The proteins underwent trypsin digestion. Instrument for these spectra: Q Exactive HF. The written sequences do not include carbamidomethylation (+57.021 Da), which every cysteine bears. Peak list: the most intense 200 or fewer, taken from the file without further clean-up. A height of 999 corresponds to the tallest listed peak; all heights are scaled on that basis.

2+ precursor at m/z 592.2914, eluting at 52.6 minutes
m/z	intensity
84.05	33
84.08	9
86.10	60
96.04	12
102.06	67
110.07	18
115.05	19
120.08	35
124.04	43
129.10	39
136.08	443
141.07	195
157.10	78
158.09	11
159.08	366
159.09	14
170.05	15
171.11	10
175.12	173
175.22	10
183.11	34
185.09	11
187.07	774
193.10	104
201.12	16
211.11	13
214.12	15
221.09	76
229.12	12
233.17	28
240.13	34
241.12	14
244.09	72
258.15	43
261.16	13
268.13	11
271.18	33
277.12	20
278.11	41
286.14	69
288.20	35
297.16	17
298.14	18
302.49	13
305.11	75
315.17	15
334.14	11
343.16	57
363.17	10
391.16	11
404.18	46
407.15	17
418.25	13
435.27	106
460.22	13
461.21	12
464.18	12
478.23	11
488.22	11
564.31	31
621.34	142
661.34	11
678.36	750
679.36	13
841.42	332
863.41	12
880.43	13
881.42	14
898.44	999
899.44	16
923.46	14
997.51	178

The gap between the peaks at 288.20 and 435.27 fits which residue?
The match is phenylalanine (F): gap 147.07, residue mass 147.07.

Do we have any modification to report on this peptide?
No, none to report.

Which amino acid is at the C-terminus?
Arginine (R).

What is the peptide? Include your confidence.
{"GEVGYGGEFLR": "99%"}

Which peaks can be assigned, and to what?
84.05 immonium E-H2O, 86.10 immonium L/I, 102.06 immonium E, 115.05 GG internal, 120.08 immonium F, 129.10 VG-CO internal, 136.08 immonium Y, 157.10 VG internal, 158.09 y1-NH3+, 159.08 a2+, 175.12 y1+, 187.07 b2+, 193.10 GY-CO internal, 201.12 EV-CO internal, 211.11 EV-H2O internal, 221.09 GY internal, 229.12 EV internal, 233.17 FL-CO internal, 244.09 GGE internal, 258.15 a3+, 261.16 FL internal, 268.13 b3-H2O+, 271.18 y2-NH3+, 277.12 EF internal, 278.11 GYG internal, 286.14 b3+, 288.20 y2+, 315.17 a4+, 334.14 GEF internal, 343.16 b4+, 391.16 GGEF internal, 407.15 YGGE internal, 418.25 y3-NH3+, 435.27 y3+, 488.22 b5-H2O+, 564.31 y4+, 621.34 y5+, 661.34 y6-NH3+, 678.36 y6+, 679.36 y6+ isotope, 841.42 y7+, 880.43 y8-H2O+, 881.42 y8-NH3+, 898.44 y8+, 899.44 y8+ isotope, 997.51 y9+

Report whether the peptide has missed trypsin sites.
Missed sites: 0.